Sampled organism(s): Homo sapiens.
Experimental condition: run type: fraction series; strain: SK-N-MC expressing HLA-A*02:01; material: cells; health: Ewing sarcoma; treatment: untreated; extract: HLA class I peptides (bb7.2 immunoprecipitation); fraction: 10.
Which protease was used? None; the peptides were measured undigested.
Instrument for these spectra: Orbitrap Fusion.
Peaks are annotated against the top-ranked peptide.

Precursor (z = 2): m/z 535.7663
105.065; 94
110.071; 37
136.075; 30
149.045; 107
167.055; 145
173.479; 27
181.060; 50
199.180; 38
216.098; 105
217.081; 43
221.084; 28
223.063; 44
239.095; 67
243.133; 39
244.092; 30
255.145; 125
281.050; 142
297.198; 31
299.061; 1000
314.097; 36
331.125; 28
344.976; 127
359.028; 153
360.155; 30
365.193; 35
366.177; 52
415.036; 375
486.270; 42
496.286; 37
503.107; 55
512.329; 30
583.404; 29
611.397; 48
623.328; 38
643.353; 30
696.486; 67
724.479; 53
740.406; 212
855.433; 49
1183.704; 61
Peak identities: 255.145 y2, 496.286 y4, 643.353 y5, 740.406 y6, 855.433 y7, 216.098 b2, 331.125 b3, 365.193 y3-H2O, 366.177 y3-NH3, 314.097 b3-NH3, 110.071 imm. H
Suggested sequence: SQDPFLQHV, 0.99
Chemical formula: C48H71N13O15 | Theoretical neutral mass: 1069.5193 Da | Bond coverage: 5 of 8 | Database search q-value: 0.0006 | Taxon: Homo sapiens | Precursor neutral mass: 1069.518 Da